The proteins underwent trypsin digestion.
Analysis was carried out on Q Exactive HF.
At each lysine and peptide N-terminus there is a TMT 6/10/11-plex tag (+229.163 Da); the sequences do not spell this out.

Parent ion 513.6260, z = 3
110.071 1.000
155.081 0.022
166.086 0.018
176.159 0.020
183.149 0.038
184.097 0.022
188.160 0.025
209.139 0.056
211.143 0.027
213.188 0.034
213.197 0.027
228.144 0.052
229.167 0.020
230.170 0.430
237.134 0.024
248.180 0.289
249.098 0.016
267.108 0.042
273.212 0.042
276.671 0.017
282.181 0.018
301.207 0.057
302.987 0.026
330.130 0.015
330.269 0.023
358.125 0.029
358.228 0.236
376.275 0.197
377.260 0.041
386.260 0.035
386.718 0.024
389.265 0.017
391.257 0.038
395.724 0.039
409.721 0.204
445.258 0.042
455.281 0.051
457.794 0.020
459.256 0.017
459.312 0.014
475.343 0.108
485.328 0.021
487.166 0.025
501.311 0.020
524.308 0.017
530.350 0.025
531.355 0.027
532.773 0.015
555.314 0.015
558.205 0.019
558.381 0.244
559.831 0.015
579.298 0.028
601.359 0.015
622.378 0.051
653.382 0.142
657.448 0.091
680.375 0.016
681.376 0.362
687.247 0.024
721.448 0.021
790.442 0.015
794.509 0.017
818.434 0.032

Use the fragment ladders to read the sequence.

Taking the precursor at m/z 513.6260 with its charge of 3+, we get a neutral mass of 1537.856 Da.

Stepping through the y ions from the C-terminus, beginning from water plus a proton (19.018):
y1 376.275: +357.257 = K(+229.16)
y2 475.343: +99.068 = V
y3 622.378: +147.035 = M(+15.99)
y4 721.448: +99.070 = V
From the last y ion to the intact peptide (MH+): 817.42 = an unassigned stretch

b ladder, read from the N-terminal end, beginning with a proton (1.007):
b1 301.207: +300.200 = A with the terminal +229.16
b2 358.228: +57.021 = G
b3 455.281: +97.053 = P
b5 681.376: +226.095 = perhaps E + P (order unknown)
b6 818.434: +137.058 = H

So far the sequence reads AGP(226.095 Da)HVM[Oxidation]VK, with masses in place of the unread parts.

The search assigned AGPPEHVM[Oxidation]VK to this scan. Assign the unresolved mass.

The gap of 226.095 is PE, calculated 226.095.
Total: 1537.869 Da calculated, 1537.856 Da from the precursor.

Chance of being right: 99%
Marked peaks: {"110.07": "imm H", "230.17": "intact tag", "681.38": "b5", "558.38": "y3-CH4SO", "358.23": "b2", "409.72": "b6^2", "376.28": "y1", "653.38": "a5", "475.34": "y2", "657.45": "y4-CH4SO", "301.21": "b1", "209.14": "int(HV-CO)", "622.38": "y3", "455.28": "b3", "267.11": "int(EH)", "273.21": "a1", "818.43": "b6", "237.13": "int(HV)", "155.08": "int(GP)", "721.45": "y4", "459.26": "b7^2", "794.51": "y5-CH4SO", "249.10": "int(EH-H2O)", "532.77": "b8^2", "790.44": "a6"}